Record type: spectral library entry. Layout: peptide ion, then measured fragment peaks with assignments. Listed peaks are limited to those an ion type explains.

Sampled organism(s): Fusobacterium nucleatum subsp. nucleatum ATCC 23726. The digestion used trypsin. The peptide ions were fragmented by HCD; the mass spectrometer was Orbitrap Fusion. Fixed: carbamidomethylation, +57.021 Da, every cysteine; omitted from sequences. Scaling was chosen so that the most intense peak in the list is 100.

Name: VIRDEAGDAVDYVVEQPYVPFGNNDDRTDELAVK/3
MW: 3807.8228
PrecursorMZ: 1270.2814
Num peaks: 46
199.14 5 internal VV
229.12 15 internal VE
233.13 28 internal PY-28
235.14 9 internal YV-28
240.10 6 internal EQ-18
246.18 15 y2
258.11 8 internal EQ
261.12 43 internal PY
263.14 6 internal YV
279.10 6 internal DY
317.22 11 y3
357.18 10 internal VEQ
360.19 11 internal PYV
369.26 5 b3
378.17 9 internal VDY
389.18 6 internal QPY
430.30 7 y4
464.23 11 b9^2+
484.29 7 b4
514.27 5 internal IRDE
559.35 11 y5
571.28 43 b11^2+
613.33 8 b5
652.81 28 b12^2+
702.34 18 b13^2+
837.39 6 y15-17^2+
845.91 38 y15^2+
856.42 56 b8
927.45 25 b9
931.52 15 y8
1025.50 13 y18^2+
1026.52 32 b10
1046.55 11 y9
1081.02 8 y19-17^2+
1141.55 100 b11
1304.61 42 b12
1375.68 9 a13
1403.68 33 b13
1502.75 13 b14
1503.75 14 b14 M+1
1631.79 20 b15
1672.79 6 y15-18
1673.78 10 y15-17
1690.80 60 y15
1759.85 17 b16
1789.86 5 y16
Reliability: very high

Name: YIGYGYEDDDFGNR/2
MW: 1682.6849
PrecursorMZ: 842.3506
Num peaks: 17
158.09 6 y1-17
175.12 46 y1
249.16 100 a2
277.16 24 b2
278.11 12 internal GYG
334.18 19 b3
346.18 12 y3
493.25 60 y4
608.28 32 y5
723.31 25 y6
838.33 32 y7
949.37 6 y8-18
967.38 25 y8
1130.44 16 y9
1187.46 60 y10
1350.52 11 y11
1407.55 54 y12
Reliability: very high

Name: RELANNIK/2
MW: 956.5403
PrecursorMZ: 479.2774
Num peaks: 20
129.10 31 y1-18
130.09 28 y1-17
147.11 41 y1
260.20 7 y2
286.15 4 b2
349.68 5 b6^2+
371.24 5 a3
399.24 14 b3
442.28 4 a4
452.26 4 b4-18
470.27 17 b4
470.77 5 precursor-17^2+
556.32 4 a5
567.29 6 b5-17
584.32 55 b5
670.36 30 a6
681.33 16 b6-17
698.36 100 b6
783.45 28 a7
811.44 6 b7
Reliability: very high

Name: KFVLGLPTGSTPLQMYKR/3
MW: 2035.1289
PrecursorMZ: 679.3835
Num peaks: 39
171.11 10 internal LG
175.12 24 y1
181.10 6 internal PT-18
183.15 17 internal LP-28
199.11 7 internal PT
211.14 6 internal LP
219.15 6 internal FV-28
238.12 7 internal PTG-18
247.14 5 internal FV
256.13 6 internal PTG
270.18 11 internal VLG
276.17 6 b2
339.20 11 internal PLQ
343.16 5 internal PTGS
357.23 6 b3-18
375.24 8 b3
417.25 5 internal FVLG
466.28 10 y3
468.26 21 y7^2+
488.32 7 b4
545.35 9 b5
597.32 20 y4
630.44 9 a6
658.43 49 b6
689.86 16 y12^2+
708.35 7 y5-17
725.38 38 y5
838.46 19 y6
913.55 6 b9
918.49 9 y7-17
935.52 100 y7
982.57 7 b10-18
1000.59 5 b10
1036.56 10 y8
1101.63 6 b11
1123.59 8 y9
1180.62 20 y10
1281.67 12 y11
1378.72 24 y12
Reliability: very high

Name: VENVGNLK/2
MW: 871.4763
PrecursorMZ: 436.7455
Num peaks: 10
102.05 17 immonium E
129.10 100 y1-18
130.09 68 y1-17
147.11 83 y1
201.12 57 a2
229.12 23 b2
260.20 31 y2
431.26 30 y4
530.33 12 y5
644.37 17 y6
Reliability: very high

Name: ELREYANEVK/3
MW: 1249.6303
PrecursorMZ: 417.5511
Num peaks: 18
129.10 23 y1-18
130.09 17 y1-17
136.08 100 immonium Y
147.11 31 y1
215.14 7 a2
246.18 19 y2
256.13 7 b4-17^2+
315.13 8 internal ANE
343.16 4 internal NEV
357.21 11 y3-18
375.22 14 y3
381.23 28 b3-18
399.24 8 b3
472.24 5 y4-17
489.27 9 y4
510.27 43 b4-18
560.30 6 y5
673.33 16 b5-18
Reliability: very high